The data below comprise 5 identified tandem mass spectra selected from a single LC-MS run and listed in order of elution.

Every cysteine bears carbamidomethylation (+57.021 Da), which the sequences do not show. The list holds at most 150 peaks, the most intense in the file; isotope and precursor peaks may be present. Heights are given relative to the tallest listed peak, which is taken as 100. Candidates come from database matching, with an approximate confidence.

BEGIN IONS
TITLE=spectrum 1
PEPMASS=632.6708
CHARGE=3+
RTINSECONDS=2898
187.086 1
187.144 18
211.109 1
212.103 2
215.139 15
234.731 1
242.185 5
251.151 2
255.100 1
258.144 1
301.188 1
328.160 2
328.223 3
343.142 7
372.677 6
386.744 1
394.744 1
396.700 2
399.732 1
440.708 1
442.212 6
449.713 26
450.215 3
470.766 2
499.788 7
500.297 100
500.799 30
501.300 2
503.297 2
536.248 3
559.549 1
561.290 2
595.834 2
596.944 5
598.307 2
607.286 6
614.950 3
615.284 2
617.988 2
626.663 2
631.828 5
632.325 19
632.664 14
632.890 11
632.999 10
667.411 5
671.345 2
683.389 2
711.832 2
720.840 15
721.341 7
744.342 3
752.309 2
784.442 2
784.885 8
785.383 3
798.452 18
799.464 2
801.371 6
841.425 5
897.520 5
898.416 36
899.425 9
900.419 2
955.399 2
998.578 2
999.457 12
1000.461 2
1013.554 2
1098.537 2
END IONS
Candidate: TLLKPNMVTPGHACTQK 99%
Assigned peaks: 187.144 = a2+, 212.103 = int PN, 215.139 = b2+, 242.185 = int LK, 258.144 = y2-NH3+, 328.223 = b3+, 343.142 = int PNM, 372.677 = y6++, 399.732 = b7++, 440.708 = y8-H2O++, 442.212 = int PNMV, 449.713 = y8++, 450.215 = y8++ isotope, 499.788 = b9++, 536.248 = y4+, 561.290 = y15+++, 607.286 = y5+, 626.663 = precursor-H2O+++, 632.664 = precursor+++, 632.999 = precursor+++ isotope, 667.411 = b6+, 711.832 = y13-H2O++, 720.840 = y13++, 721.341 = y13++ isotope, 744.342 = y6+, 784.885 = y14++, 785.383 = y14++ isotope, 798.452 = b7+, 801.371 = y7+, 841.425 = y15++, 897.520 = b8+, 898.416 = y8+, 899.425 = y8+ isotope, 998.578 = b9+, 999.457 = y9+, 1000.461 = y9+ isotope, 1098.537 = y10+

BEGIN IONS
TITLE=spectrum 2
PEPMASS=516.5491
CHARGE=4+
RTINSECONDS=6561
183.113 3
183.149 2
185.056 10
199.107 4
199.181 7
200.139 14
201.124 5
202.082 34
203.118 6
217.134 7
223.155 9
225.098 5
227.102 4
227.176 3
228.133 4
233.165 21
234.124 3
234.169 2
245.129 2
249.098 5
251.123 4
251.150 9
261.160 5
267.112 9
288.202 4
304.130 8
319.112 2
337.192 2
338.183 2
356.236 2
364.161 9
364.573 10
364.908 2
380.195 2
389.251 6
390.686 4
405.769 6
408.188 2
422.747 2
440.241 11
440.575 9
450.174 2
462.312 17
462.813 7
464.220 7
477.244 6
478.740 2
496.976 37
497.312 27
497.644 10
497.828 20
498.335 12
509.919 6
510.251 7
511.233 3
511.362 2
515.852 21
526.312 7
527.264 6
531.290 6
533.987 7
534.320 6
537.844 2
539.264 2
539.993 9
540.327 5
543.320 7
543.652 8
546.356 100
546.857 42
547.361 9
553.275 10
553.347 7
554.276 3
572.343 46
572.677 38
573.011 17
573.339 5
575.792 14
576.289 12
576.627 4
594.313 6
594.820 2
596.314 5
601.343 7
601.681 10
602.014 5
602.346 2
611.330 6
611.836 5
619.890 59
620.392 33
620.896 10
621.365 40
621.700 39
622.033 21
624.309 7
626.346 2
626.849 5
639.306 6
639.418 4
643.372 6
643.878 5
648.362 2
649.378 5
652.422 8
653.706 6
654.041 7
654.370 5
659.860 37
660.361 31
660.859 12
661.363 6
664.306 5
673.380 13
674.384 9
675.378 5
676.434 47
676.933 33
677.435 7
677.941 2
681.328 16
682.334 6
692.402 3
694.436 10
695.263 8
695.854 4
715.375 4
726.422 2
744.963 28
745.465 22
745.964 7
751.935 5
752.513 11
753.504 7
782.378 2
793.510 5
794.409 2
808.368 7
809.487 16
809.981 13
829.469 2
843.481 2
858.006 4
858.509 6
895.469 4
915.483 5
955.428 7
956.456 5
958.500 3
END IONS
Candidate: SNFPEHIFPALVGRPIIR 99%
Assigned peaks: 185.056 = b2-NH3+, 199.107 = int PE-CO, 199.181 = int II-CO, 202.082 = b2+, 217.134 = int FP-CO, 223.155 = int HI-CO, 227.102 = int PE, 227.176 = int II, 233.165 = int IF-CO, 234.169 = int IF-CO isotope, 245.129 = int FP, 251.150 = int HI, 261.160 = int IF, 288.202 = y2+, 356.236 = y6++, 364.161 = int PEH, 364.573 = y10+++, 364.908 = y10+++ isotope, 380.195 = int EHI, 405.769 = y7++, 462.312 = y8++, 462.813 = y8++ isotope, 477.244 = int PEHI, 496.976 = y13+++, 497.312 = y13+++ isotope, 497.644 = y13+++ 2nd isotope, 497.828 = y9++, 498.335 = y9++ isotope, 511.233 = int FPEH, 527.264 = int EHIF, 537.844 = y10-NH3++, 539.993 = y14+++, 540.327 = y14+++ isotope, 546.356 = y10++, 546.857 = y10++ isotope, 547.361 = y10++ 2nd isotope, 572.343 = y15+++, 572.677 = y15+++ isotope, 573.011 = y15+++ 2nd isotope, 619.890 = y11++, 620.392 = y11++ isotope, 620.896 = y11++ 2nd isotope, 621.365 = y16+++, 621.700 = y16+++ isotope, 622.033 = y16+++ 2nd isotope, 676.434 = y12++, 676.933 = y12++ isotope, 677.435 = y12++ 2nd isotope, 677.941 = y12++ 3rd isotope, 694.436 = y6-NH3+, 744.963 = y13++, 745.465 = y13++ isotope, 745.964 = y13++ 2nd isotope, 793.510 = y7-NH3+, 808.368 = b7-NH3+, 809.487 = y14++, 809.981 = y14++ isotope, 858.006 = y15++, 858.509 = y15++ isotope, 955.428 = b8-NH3+

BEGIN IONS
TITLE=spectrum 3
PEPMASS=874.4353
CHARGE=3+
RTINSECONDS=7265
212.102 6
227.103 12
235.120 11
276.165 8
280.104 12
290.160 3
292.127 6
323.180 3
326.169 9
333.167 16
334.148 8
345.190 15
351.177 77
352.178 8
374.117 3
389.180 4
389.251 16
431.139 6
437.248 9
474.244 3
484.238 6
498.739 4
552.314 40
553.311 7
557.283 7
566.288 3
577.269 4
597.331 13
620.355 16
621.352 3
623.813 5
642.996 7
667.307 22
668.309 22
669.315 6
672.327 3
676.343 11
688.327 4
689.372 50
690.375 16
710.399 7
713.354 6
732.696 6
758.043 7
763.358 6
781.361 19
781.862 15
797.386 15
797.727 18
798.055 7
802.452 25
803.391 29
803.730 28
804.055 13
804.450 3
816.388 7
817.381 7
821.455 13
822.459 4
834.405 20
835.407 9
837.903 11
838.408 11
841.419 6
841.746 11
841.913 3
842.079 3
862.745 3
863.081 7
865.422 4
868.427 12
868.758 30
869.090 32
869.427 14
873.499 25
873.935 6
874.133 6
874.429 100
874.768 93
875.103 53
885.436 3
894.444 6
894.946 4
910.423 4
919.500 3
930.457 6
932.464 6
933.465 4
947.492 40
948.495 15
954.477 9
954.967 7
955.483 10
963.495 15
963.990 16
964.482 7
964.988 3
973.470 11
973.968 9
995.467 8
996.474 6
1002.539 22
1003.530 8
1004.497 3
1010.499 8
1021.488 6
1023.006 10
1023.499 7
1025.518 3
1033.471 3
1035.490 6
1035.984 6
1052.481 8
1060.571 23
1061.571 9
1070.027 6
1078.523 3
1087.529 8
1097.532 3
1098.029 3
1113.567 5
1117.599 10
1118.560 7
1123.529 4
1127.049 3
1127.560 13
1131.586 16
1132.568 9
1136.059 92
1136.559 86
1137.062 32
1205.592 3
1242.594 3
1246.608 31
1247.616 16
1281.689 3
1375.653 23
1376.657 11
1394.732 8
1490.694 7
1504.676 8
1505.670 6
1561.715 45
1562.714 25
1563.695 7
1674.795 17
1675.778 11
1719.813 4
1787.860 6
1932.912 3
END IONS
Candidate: VNHPQ(deam)VSALLGEEDEEALHYLTR 99%
Assigned peaks: 227.103 = int PQ(deam), 235.120 = int HP, 276.165 = y2+, 323.180 = a3+, 326.169 = int PQ(deam)V, 333.167 = b3-H2O+, 334.148 = b3-NH3+, 345.190 = y5++, 351.177 = b3+, 352.178 = b3+ isotope, 374.117 = int EED, 389.251 = y3+, 431.139 = int GEED, 437.248 = y7++, 474.244 = b9++, 484.238 = int PQ(deam)VSA, 552.314 = y4+, 557.283 = y9-H2O++, 566.288 = y9++, 577.269 = b5+, 623.813 = b12++, 676.343 = b6+, 688.327 = y11++, 689.372 = y5+, 690.375 = y5+ isotope, 763.358 = b7+, 781.361 = y13++, 781.862 = y13++ isotope, 802.452 = y6+, 803.391 = y21+++, 803.730 = y21+++ isotope, 816.388 = b8-H2O+, 817.381 = b8-NH3+, 834.405 = b8+, 835.407 = b8+ isotope, 837.903 = y14++, 838.408 = y14++ isotope, 868.427 = precursor-H2O+++, 868.758 = precursor-NH3+++, 869.090 = precursor-NH3+++ isotope, 869.427 = precursor-NH3+++ 2nd isotope, 874.429 = precursor+++, 874.768 = precursor+++ isotope, 875.103 = precursor+++ 2nd isotope, 885.436 = y15-H2O++, 894.444 = y15++, 894.946 = y15++ isotope, 910.423 = b17++, 919.500 = a9+, 930.457 = b9-NH3+, 947.492 = b9+, 948.495 = b9+ isotope, 973.470 = y17++, 973.968 = y17++ isotope, 1002.539 = y8+, 1023.006 = y18++, 1023.499 = y18++ isotope, 1035.490 = b19++, 1035.984 = b19++ isotope, 1060.571 = b10+, 1061.571 = b10+ isotope, 1078.523 = y19-H2O++, 1087.529 = y19++, 1113.567 = y9-H2O+, 1117.599 = b11+, 1127.049 = y20-H2O++, 1127.560 = y20-NH3++, 1131.586 = y9+, 1136.059 = y20++, 1136.559 = y20++ isotope, 1137.062 = y20++ 2nd isotope, 1246.608 = y10+, 1247.616 = y10+ isotope, 1375.653 = y11+, 1376.657 = y11+ isotope, 1490.694 = b14+, 1504.676 = y12+, 1505.670 = y12+ isotope, 1561.715 = y13+, 1562.714 = y13+ isotope, 1674.795 = y14+, 1787.860 = y15+, 1932.912 = b18+

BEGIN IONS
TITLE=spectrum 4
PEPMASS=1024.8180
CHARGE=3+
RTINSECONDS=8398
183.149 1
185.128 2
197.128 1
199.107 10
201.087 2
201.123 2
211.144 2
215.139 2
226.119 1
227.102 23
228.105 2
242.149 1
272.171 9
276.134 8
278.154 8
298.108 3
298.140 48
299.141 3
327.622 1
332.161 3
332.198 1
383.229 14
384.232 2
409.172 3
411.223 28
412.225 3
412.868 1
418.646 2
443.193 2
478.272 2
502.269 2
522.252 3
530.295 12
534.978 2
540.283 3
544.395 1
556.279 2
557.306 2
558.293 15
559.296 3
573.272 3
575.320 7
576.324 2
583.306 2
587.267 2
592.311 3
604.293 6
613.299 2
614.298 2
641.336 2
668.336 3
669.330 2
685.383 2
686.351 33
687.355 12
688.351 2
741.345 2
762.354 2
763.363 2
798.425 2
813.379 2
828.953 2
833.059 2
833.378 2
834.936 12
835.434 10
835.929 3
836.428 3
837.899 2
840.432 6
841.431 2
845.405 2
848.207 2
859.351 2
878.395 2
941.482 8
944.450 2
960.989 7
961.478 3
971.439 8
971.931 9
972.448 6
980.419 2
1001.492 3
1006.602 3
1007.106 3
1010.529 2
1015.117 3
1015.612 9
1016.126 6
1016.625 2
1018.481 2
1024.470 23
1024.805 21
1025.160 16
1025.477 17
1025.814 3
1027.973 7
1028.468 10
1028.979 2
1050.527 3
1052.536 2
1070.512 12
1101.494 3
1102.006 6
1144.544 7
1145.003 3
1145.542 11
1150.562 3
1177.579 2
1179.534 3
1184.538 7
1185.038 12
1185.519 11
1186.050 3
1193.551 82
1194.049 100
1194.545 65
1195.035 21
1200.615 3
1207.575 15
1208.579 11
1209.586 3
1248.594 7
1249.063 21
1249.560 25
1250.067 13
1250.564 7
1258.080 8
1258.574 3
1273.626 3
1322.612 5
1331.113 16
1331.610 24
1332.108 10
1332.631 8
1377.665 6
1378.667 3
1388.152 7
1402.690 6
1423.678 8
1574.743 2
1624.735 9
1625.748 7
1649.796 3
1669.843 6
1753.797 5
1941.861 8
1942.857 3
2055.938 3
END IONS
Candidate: PEALFQPSFLGMESCGIHETTFNSIMK with an M+1 precursor 90%
Assigned peaks: 185.128 = int AL, 199.107 = a2+, 201.087 = int EA, 201.123 = int SI, 226.119 = int QP, 227.102 = b2+, 228.105 = b2+ isotope, 276.134 = int FQ, 278.154 = y2+, 298.140 = b3+, 299.141 = b3+ isotope, 332.161 = int PSF, 332.198 = int ALF, 383.229 = a4+, 384.232 = a4+ isotope, 411.223 = b4+, 412.225 = b4+ isotope, 478.272 = y4+, 502.269 = int PSFLG, 530.295 = a5+, 540.283 = b5-H2O+, 558.293 = b5+, 559.296 = b5+ isotope, 592.311 = y5+, 604.293 = y10++, 668.336 = b6-H2O+, 669.330 = b6-NH3+, 686.351 = b6+, 687.355 = b6+ isotope, 840.432 = y7+, 841.431 = y7+ isotope, 941.482 = y8+, 971.439 = y17++, 1018.481 = precursor-H2O+++, 1027.973 = y18++, 1028.468 = y18++ isotope, 1070.512 = y9+, 1101.494 = y19++, 1145.003 = y20++, 1184.538 = y21-H2O++, 1185.038 = y21-NH3++, 1193.551 = y21++, 1194.049 = y21++ isotope, 1194.545 = y21++ 2nd isotope, 1207.575 = y10+, 1208.579 = y10+ isotope, 1209.586 = y10+ 2nd isotope, 1248.594 = y22-H2O++, 1249.063 = y22-NH3++, 1249.560 = y22-NH3++ isotope, 1250.067 = y22-NH3++ 2nd isotope, 1250.564 = y22-NH3++ 3rd isotope, 1322.612 = y23-NH3++, 1331.113 = y23++, 1331.610 = y23++ isotope, 1332.108 = y23++ 2nd isotope, 1377.665 = y12+, 1378.667 = y12+ isotope, 1624.735 = y14+, 1625.748 = y14+ isotope, 1753.797 = y15+, 1941.861 = y17+, 1942.857 = y17+ isotope

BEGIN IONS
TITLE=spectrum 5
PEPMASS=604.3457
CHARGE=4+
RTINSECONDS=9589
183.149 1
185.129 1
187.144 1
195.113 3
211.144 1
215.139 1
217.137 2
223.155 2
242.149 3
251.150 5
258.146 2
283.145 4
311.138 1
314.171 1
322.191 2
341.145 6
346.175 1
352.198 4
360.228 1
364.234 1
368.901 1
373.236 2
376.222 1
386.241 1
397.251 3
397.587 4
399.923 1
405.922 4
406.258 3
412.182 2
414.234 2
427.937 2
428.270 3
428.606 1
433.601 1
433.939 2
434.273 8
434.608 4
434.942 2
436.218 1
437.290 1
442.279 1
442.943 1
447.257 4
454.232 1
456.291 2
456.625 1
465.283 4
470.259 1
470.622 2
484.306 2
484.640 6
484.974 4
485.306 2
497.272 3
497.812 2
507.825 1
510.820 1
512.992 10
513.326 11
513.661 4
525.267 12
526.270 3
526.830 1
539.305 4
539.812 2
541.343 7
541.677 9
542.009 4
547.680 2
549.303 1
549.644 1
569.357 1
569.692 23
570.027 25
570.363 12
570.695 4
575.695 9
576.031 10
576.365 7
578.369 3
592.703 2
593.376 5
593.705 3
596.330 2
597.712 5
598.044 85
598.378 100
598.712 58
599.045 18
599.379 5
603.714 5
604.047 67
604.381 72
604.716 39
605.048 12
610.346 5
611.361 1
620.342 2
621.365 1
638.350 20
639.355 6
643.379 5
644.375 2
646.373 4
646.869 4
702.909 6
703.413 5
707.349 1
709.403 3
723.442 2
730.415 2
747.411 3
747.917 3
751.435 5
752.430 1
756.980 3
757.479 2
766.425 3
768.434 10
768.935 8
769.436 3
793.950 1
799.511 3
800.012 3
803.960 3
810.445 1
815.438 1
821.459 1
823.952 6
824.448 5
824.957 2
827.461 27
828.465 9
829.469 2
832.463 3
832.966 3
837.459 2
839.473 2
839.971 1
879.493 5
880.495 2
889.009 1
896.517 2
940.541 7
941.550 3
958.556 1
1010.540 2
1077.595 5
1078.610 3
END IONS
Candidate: LPAGDALLQMITIHLPSPVTAQK 99%
Assigned peaks: 183.149 = a2+, 211.144 = b2+, 258.146 = y2-NH3+, 322.191 = y6++, 341.145 = int PAGD, 352.198 = int TIH, 364.234 = int IHL, 412.182 = int PAGDA, 414.234 = y8++, 436.218 = b5-H2O+, 447.257 = y4+, 454.232 = b5+, 465.283 = int ITIH, 497.272 = a6+, 525.267 = b6+, 526.270 = b6+ isotope, 539.305 = y10++, 539.812 = y10++ isotope, 620.342 = b7-H2O+, 638.350 = b7+, 639.355 = b7+ isotope, 643.379 = y6+, 646.373 = y12++, 646.869 = y12++ isotope, 702.909 = y13++, 703.413 = y13++ isotope, 723.442 = a8+, 730.415 = y7+, 751.435 = b8+, 768.434 = y14++, 768.935 = y14++ isotope, 769.436 = y14++ 2nd isotope, 823.952 = y15-NH3++, 824.448 = y15-NH3++ isotope, 824.957 = y15-NH3++ 2nd isotope, 827.461 = y8+, 828.465 = y8+ isotope, 829.469 = y8+ 2nd isotope, 832.463 = y15++, 832.966 = y15++ isotope, 879.493 = b9+, 880.495 = b9+ isotope, 889.009 = y16++, 940.541 = y9+, 941.550 = y9+ isotope, 1010.540 = b10+, 1077.595 = y10+

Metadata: Biological source: Homo sapiens. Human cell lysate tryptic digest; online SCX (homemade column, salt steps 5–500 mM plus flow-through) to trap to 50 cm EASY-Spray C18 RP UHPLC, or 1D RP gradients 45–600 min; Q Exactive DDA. The sample: run type: fraction series; material: cell lysate tryptic digest; method: 2D SCX-RP UHPLC-MS/MS, long gradients; fraction: SCX 500 mM salt step. These are HCD spectra.